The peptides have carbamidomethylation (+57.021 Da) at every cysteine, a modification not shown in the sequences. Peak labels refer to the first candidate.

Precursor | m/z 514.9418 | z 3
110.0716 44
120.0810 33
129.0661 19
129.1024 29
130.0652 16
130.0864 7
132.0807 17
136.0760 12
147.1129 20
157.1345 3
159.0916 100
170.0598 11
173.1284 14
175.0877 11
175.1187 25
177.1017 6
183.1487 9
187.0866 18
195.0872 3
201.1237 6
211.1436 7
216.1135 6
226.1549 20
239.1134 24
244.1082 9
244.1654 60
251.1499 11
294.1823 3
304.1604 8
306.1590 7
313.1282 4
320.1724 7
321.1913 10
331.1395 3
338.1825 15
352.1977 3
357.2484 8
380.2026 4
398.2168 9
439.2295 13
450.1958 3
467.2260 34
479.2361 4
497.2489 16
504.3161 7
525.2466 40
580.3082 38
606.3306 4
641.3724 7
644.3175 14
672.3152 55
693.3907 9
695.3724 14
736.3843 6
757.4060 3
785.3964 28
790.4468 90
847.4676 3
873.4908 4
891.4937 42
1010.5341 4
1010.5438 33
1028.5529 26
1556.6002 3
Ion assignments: 175.1187 -> y1; 304.1604 -> y2; 467.2260 -> y3; 580.3082 -> y4; 693.3907 -> y5; 790.4468 -> y6; 891.4937 -> y7; 1028.5529 -> y8; 736.3843 -> y12 2+; 129.0661 -> b2; 450.1958 -> y3-NH3; 873.4908 -> y7-H2O; 1010.5438 -> y8-H2O; 606.3306 -> y10-NH3 2+; 497.2489 -> b5-H2O; 173.1284 -> int(SI-CO); 183.1487 -> int(PL-CO); 201.1237 -> int(SI); 211.1436 -> int(PL); 216.1135 -> int(GW-CO); 239.1134 -> int(HT); 244.1082 -> int(GW); 251.1499 -> int(IH); 313.1282 -> int(GWS-H2O); 320.1724 -> int(SIH-H2O); 331.1395 -> int(GWS); 338.1825 -> int(SIH); 352.1977 -> int(IHT); 439.2295 -> int(SIHT); 110.0716 -> Imm-H; 136.0760 -> Imm-Y; 159.0916 -> Imm-W
Candidates, best first: {"AGWSIHTPLLYER": 0.99}
Modifications: none; Molecular formula: C72H107N19O19; Precursor mass error: +2.9 ppm; Explained intensity: 58%; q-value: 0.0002; Precursor neutral mass: 1541.804 Da

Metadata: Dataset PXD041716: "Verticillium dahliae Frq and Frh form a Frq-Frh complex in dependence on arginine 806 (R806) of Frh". Species of origin: Verticillium dahliae JR2. The study tests whether the clock proteins Frq and Frh of the plant pathogenic fungus Verticillium dahliae form a complex, and whether this depends on arginine 806 of Frh. GFP pull-downs from strains expressing Frh-GFP or Frh(R806H)-GFP were compared with a wild-type control carrying free GFP, in three biological replicates. Enzyme: trypsin. The spectra were recorded on Q Exactive HF. Note that fragments of known charge are reported as if singly charged.